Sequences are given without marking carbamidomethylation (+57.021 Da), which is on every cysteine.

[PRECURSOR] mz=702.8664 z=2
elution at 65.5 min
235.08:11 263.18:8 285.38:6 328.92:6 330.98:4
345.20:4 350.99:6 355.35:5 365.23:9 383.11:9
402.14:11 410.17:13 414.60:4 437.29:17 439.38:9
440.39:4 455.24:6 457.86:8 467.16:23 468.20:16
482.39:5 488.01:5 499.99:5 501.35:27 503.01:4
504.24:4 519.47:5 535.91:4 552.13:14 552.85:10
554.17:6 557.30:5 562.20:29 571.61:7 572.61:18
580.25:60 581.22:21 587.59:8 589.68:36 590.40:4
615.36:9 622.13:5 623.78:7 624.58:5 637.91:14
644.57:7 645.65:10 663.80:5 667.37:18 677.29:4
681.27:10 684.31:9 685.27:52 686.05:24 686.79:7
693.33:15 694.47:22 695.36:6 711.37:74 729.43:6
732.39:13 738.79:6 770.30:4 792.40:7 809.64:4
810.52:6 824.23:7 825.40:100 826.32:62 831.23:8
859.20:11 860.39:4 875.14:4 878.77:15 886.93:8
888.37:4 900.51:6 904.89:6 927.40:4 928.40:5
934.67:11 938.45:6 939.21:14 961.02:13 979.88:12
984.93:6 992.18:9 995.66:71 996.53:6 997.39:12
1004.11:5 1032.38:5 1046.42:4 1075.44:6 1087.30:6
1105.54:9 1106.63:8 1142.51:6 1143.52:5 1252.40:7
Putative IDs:
1) DFFGINPISNFK(+6.02) (confidence 99%)
Modifications: a heavy SILAC label on K12 | Intensity explained: 42% | Protein's organism: Mus musculus | Neutral mass: 1403.718 Da
Fragment ions:
* 235.08 = a(2)
* 263.18 = b(2)
* 410.17 = b(3)
* 467.16 = b(4)
* 501.35 = y(4)
* 562.20 = b(5)-18
* 580.25 = b(5)
* 581.22 = b(5) M+1
* 677.29 = b(6)-17
* 711.37 = y(6)
* 825.40 = y(7)
* 826.32 = y(7) M+1
* 938.45 = y(8)
* 995.66 = y(9)
* 996.53 = y(9) M+1
* 1105.54 = b(10)
* 1106.63 = b(10) M+1

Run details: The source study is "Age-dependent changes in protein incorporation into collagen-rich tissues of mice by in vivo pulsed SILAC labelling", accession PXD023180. The specimen is from Mus musculus. Experimental condition: treatment: pulsed SILAC heavy lysine diet. Digestion enzyme: trypsin. Fragmentation was done with CID. Expect fragment mass errors of up to 0.5 m/z.